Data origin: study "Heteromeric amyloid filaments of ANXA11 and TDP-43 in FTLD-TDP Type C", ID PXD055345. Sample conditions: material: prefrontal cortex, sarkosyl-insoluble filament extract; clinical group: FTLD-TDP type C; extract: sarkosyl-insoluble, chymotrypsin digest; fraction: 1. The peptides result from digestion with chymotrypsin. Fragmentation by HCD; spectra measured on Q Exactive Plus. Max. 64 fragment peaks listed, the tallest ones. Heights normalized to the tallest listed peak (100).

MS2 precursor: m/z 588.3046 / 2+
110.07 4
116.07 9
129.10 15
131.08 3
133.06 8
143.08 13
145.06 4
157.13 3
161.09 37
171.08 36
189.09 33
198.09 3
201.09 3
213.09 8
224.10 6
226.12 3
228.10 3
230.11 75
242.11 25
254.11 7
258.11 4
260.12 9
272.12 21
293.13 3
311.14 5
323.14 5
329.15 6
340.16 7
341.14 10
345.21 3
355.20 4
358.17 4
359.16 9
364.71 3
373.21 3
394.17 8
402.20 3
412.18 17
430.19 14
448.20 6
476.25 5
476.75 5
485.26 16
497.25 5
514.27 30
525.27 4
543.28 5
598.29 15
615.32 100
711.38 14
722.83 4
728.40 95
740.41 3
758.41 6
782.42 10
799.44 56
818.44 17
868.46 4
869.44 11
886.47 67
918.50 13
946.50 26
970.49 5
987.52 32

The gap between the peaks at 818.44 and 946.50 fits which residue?
With a residue mass of 128.06, glutamine (Q) matches the gap of 128.06.

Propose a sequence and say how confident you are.
TSTSAITRQPN (prob. 0.99)

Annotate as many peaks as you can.
133.06  y1
230.11  y2
358.17  y3
514.27  y4
615.32  y5
728.40  y6
364.71  y6++
799.44  y7
886.47  y8
987.52  y9
189.09  b2
448.20  b5
818.44  b8
946.50  b9
213.09  y2-NH3
340.16  y3-H2O
341.14  y3-NH3
497.25  y4-NH3
598.29  y5-NH3
711.38  y6-NH3
782.42  y7-NH3
868.46  y8-H2O
869.44  y8-NH3
970.49  y9-NH3
485.26  y9-H2O++
171.08  b2-H2O
272.12  b3-H2O
359.16  b4-H2O
430.19  b5-H2O
543.28  b6-H2O
161.09  a2
918.50  a9
226.12  QP internal
242.11  TSA-H2O internal
260.12  TSA internal
373.21  TSAI internal

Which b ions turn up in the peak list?
b2, b5, b8 and b9.

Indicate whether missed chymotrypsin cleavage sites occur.
No missed cleavages.

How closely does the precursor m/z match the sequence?
We calculate m/z 588.3044, so the error is +0.4 ppm.